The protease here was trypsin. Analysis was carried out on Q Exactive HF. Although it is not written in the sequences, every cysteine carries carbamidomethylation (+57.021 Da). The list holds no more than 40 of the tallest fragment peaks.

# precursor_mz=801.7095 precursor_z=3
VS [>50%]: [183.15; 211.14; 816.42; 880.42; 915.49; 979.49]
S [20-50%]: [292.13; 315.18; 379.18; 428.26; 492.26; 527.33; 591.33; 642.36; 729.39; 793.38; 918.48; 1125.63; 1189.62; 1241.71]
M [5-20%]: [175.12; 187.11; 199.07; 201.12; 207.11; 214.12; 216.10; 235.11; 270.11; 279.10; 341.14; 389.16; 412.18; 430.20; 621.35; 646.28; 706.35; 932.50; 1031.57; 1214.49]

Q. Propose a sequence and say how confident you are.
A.
1. AAASESFGYNTDPIVSSDVIGM(+15.99)R - 99%

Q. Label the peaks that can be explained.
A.
ion	m/z
y8-CH4SO	816.42
y9-CH4SO	915.49
y8	880.42
y9	979.49
y11-CH4SO	1125.63
internal SFG	292.13
y7-CH4SO	729.39
y5-CH4SO	527.33
y3	379.18
y7	793.38
y4	492.26
y4-CH4SO	428.26
y11	1189.62
y3-CH4SO	315.18
y6-CH4SO	642.36
y5	591.33
b3	214.12
b12	1214.49
y6	706.35
y1	175.12
b5-H2O	412.18
internal VSSD	389.16
b7-H2O	646.28

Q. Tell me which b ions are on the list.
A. b3 and b12.

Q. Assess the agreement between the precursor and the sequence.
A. Expected m/z 801.7093; deviation +0.3 ppm.

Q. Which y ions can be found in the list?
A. y1, y3, y4, y5, y6, y7, y8, y9 and y11.